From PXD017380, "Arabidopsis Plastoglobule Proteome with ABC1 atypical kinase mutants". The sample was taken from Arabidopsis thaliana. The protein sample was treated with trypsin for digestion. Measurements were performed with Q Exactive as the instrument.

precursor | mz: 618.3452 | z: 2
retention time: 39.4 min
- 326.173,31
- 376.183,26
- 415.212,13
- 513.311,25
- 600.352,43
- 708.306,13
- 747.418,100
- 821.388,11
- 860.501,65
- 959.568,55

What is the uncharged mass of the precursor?
Subtract 1.00728 from the m/z and multiply the result by 2: 1234.676 Da.

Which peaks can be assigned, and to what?
376.18: b3; 513.31: y5; 600.35: y6; 747.42: y7; 860.50: y8; 959.57: y9

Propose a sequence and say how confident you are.
FEVIFSPALGR
Estimated probability: 99%

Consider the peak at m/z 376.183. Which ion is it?
The peak at m/z 376.183 comes from b3, that is, the first 3 residues (FEV), charge 1+.

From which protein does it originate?
Haloacid dehalogenase-like hydrolase domain-containing protein At2g33255 (At2g33255, Q8RYE9), residues 145 to 155 (other genes whose proteins hold it: 3).

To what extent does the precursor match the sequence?
The deviation from the calculated m/z of 618.3428 is +3.9 ppm.

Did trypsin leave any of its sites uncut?
Missed sites: 0.